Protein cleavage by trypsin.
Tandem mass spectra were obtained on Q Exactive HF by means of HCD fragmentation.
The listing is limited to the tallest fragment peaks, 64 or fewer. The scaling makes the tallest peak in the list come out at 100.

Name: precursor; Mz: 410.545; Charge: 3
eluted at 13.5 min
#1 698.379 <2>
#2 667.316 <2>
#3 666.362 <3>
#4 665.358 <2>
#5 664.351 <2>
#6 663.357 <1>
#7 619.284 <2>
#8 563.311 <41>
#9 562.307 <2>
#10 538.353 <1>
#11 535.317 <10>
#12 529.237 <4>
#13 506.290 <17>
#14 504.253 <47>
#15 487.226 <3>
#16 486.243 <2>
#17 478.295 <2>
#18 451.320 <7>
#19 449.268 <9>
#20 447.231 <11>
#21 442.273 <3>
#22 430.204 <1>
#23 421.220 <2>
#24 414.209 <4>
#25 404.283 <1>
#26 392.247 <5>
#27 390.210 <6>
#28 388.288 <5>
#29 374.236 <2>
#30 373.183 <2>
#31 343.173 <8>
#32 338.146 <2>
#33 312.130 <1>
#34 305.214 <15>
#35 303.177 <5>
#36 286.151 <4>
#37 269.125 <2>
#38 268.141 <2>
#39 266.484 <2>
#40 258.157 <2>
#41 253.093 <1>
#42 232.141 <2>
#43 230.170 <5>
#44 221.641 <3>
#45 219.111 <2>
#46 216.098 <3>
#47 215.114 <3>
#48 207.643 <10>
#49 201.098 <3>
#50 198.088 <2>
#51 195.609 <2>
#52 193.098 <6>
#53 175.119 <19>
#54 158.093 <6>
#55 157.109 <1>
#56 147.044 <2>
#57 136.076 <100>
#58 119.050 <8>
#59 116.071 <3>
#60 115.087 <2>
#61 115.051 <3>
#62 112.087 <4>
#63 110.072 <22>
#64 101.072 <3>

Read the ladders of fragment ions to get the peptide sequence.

The precursor is at m/z 410.545, its charge is 3+, and its neutral mass is 1228.613 Da.

The y ladder begins at 19.018 (water plus a proton) and is read from the C-terminus:
y1 175.119: +156.101 = R
y2 303.177: +128.058 = Q
y3 390.210: +87.033 = S
y4 447.231: +57.021 = G
y5 504.253: +57.022 = G
y6 667.316: +163.063 = Y
How far from the last y ion to MH+? 562.30 = a gap consistent with E + E, after taking off the terminal +304.21

Start at 1.007 (a proton) and follow the b series from the N-terminus:
b1 392.247: +391.240 = S with the terminal +304.21
b2 449.268: +57.021 = G
b3 506.290: +57.022 = G
b4 563.311: +57.021 = G

The spectrum is assigned to [+304.2071]-SGGGYGGSQR, calculated mass 1228.612 Da.

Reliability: 99%
Peak annotations: 136.076 (imm. Y) | 504.253 (y5) | 563.311 (b4) | 175.119 (y1) | 506.290 (b3) | 305.214 (intact tag) | 447.231 (y4) | 535.317 (a4) | 449.268 (b2) | 158.093 (y1-NH3) | 390.210 (y3) | 392.247 (b1) | 303.177 (y2) | 286.151 (y2-NH3) | 112.087 (imm. R-NH3) | 215.114 (y4-H2O 2+) | 487.226 (y5-NH3) | 216.098 (internal SQ) | 115.051 (internal GG) | 101.072 (imm. Q) | 478.295 (a3) | 486.243 (y5-H2O) | 667.316 (y6) | 373.183 (y3-NH3) | 195.609 (y3 2+) | 198.088 (internal SQ-H2O) | 157.109 (y1-H2O) | 430.204 (y4-NH3)